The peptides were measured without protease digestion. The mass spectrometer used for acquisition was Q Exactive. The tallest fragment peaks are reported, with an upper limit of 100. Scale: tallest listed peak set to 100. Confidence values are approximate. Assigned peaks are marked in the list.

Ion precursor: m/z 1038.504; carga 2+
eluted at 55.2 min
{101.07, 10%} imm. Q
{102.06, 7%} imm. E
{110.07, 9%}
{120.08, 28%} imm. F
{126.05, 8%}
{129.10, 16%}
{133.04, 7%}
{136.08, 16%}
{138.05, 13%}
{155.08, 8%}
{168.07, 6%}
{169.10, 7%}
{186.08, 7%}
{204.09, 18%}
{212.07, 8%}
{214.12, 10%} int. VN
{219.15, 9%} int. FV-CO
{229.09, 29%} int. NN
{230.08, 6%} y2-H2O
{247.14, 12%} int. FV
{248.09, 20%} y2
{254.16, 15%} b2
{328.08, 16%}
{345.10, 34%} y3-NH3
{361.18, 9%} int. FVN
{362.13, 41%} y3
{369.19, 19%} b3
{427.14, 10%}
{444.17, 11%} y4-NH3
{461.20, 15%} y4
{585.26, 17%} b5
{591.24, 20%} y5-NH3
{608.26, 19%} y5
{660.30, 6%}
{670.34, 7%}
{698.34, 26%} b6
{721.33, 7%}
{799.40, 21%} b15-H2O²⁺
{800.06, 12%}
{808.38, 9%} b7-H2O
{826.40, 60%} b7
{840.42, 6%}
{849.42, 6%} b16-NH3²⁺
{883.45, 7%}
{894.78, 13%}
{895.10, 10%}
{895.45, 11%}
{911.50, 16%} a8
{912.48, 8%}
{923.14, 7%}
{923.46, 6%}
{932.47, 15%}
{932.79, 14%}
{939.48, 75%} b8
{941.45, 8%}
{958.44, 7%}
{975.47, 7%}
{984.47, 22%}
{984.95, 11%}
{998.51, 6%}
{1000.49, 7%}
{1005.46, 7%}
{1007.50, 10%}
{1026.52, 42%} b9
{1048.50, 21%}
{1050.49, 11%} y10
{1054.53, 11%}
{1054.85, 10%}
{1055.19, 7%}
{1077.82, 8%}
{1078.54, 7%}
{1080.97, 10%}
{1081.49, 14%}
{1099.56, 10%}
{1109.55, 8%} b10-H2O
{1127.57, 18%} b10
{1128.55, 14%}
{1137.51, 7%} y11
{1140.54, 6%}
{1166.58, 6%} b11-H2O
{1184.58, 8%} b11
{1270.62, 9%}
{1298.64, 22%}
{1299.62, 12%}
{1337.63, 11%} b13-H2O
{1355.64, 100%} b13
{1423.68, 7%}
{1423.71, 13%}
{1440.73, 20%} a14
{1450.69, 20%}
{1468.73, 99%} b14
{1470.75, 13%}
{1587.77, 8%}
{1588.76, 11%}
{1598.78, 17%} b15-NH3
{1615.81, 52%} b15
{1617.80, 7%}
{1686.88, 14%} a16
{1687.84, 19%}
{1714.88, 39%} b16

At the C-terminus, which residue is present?
Aspartate (D).

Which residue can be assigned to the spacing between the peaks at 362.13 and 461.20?
Between the peaks lies a gap of 99.07, matching valine (V), for which the residue mass is 99.07.

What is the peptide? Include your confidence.
RPDSELQLSTGNGLFVNND
Certainty: 99%

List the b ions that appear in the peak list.
b2, b3, b5, b6, b7, b8, b9, b10, b11, b13, b14, b15 and b16.

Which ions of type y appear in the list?
y2, y3, y4, y5, y10 and y11.